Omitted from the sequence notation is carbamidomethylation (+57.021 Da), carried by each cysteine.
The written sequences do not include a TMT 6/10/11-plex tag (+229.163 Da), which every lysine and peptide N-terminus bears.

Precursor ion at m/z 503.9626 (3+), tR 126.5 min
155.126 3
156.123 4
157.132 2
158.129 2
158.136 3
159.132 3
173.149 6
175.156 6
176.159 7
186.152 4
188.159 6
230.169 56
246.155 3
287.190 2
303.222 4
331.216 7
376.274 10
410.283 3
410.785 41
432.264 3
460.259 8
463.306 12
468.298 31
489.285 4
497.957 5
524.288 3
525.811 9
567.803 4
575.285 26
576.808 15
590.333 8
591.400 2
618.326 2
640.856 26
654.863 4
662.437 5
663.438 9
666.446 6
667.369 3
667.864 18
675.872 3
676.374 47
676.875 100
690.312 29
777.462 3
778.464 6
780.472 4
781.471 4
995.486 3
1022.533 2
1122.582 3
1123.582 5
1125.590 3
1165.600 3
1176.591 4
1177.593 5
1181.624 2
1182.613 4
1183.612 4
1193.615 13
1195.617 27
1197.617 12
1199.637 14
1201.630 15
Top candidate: TEDDKSK [99%]
Modifications: only the fixed ones | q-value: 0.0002 | Observed mass: 1508.866 Da | Order not fixed by the main ion series: none
Matched peaks:
155.126 3 ?
156.123 4 ?
157.132 2 ?
158.129 2 ?
158.136 3 ?
159.132 3 ?
173.149 6 ?
175.156 6 ?
176.159 7 ?
186.152 4 ?
188.159 6 ?
230.169 56 cleaved tag
246.155 3 ?
287.190 2 ?
303.222 4 a1
331.216 7 b1
376.274 10 y1
410.283 3 ?
410.785 41 y3++
432.264 3 a2
460.259 8 b2
463.306 12 y2
468.298 31 y4++
489.285 4 ?
497.957 5 parent-H2O+++
524.288 3 b5++
525.811 9 y5++
567.803 4 b6++
575.285 26 b3
576.808 15 ?
590.333 8 y6++
591.400 2 ?
618.326 2 ?
640.856 26 ?
654.863 4 ?
662.437 5 ?
663.438 9 ?
666.446 6 ?
667.369 3 ?
667.864 18 ?
675.872 3 ?
676.374 47 ?
676.875 100 ?
690.312 29 b4
777.462 3 ?
778.464 6 ?
780.472 4 ?
781.471 4 ?
995.486 3 ?
1022.533 2 ?
1122.582 3 ?
1123.582 5 ?
1125.590 3 ?
1165.600 3 ?
1176.591 4 ?
1177.593 5 ?
1181.624 2 ?
1182.613 4 ?
1183.612 4 ?
1193.615 13 ?
1195.617 27 ?
1197.617 12 ?
1199.637 14 ?
1201.630 15 ?

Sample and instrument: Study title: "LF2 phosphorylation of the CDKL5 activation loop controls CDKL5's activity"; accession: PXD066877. Sample species: Chlamydomonas reinhardtii. Recorded for this sample: method: TMT 6-plex, Q Exactive Plus. Protease used: trypsin. Fragmentation was carried out by HCD.